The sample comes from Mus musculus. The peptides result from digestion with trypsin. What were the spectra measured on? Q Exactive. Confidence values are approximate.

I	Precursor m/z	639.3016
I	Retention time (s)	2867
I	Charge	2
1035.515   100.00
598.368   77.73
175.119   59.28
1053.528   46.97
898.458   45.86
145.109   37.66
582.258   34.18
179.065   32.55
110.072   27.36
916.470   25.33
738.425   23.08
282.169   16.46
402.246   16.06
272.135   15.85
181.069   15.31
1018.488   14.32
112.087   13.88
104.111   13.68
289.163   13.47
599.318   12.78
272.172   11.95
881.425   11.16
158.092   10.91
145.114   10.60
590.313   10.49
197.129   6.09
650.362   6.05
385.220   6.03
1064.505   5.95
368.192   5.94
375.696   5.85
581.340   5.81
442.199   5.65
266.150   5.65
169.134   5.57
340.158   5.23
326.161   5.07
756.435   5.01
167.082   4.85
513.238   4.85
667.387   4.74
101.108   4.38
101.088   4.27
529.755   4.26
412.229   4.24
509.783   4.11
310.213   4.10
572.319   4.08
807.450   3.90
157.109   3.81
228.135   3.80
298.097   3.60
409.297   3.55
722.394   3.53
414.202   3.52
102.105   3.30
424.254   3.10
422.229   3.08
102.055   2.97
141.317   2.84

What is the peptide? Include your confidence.
(itraq4)-HC(cam)AS(ph)PVLNR (high)

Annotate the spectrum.
- y1, 175.119
- y2, 289.163
- y3, 402.246
- y5, 598.368
- b1, 282.169
- b2, 442.199
- b3, 513.238
- y1-H2O, 157.109
- y1-NH3, 158.092
- y2-NH3, 272.135
- y3-NH3, 385.220
- y5-NH3, 581.340
- y6-H3PO4, 667.387
- y7-H3PO4, 738.425
- y8-H3PO4, 898.458
- b4-H3PO4, 582.258
- b5-H3PO4^2, 340.158
- a2, 414.202
- precursor-H3PO4^2, 590.313
- PV-CO internal, 169.134
- PV internal, 197.129
- LN internal, 228.135
- PVL internal, 310.213
- PVLN internal, 424.254
- imm(H), 110.072
- imm(R-NH3), 112.087
- tag ion, 145.109

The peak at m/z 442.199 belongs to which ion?
m/z 442.199 is labelled b2, which refers to the first 2 residues (HC), charge 1+.

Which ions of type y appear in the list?
y1, y2, y3 and y5.

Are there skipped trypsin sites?
Missed cleavages: none.

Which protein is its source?
Spermatogenesis-associated protein 6 (Spata6, Q3U6K5), residues 351 to 359.